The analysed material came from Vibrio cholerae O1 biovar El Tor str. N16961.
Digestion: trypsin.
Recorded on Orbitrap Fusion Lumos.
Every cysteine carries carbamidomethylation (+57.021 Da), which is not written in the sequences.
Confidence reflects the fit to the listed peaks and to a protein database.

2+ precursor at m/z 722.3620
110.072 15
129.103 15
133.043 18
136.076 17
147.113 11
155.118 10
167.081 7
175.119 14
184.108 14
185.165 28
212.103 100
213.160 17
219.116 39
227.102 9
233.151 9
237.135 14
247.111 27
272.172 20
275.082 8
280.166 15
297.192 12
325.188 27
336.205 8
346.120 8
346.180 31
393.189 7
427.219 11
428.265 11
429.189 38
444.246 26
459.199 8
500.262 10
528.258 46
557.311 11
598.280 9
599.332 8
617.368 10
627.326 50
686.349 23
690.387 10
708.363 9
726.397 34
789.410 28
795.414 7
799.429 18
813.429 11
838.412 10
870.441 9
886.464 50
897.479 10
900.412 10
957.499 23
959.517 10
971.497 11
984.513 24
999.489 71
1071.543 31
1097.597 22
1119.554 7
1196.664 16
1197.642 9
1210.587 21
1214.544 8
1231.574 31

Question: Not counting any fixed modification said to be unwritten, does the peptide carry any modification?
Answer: None.

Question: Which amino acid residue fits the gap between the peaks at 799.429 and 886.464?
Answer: Here the gap is 87.035, a match for serine (S) with its residue mass of 87.032.

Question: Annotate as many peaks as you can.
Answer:
y1 175.119
y2 272.172
y4 428.265
y6 686.349
y7 799.429
y8 886.464
y9 957.499
y10 1071.543
y11 1231.574
b2 213.160
y11-NH3 1214.544
a2 185.165
int(CNA) 346.120
int(LCNA) 459.199
immonium C(cam) 133.043

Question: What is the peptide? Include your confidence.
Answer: VLCNASIEEGVPR
Certainty: very likely
Runners-up: none in contention
Probably mixed in: M[Oxidation]VVLSSHDLNAIK, 2+, precursor 721.89. Ions: y1 147.113, b2 247.111, b3 346.180, y8 897.479, y9 984.513, y10 1097.597, y11 1196.664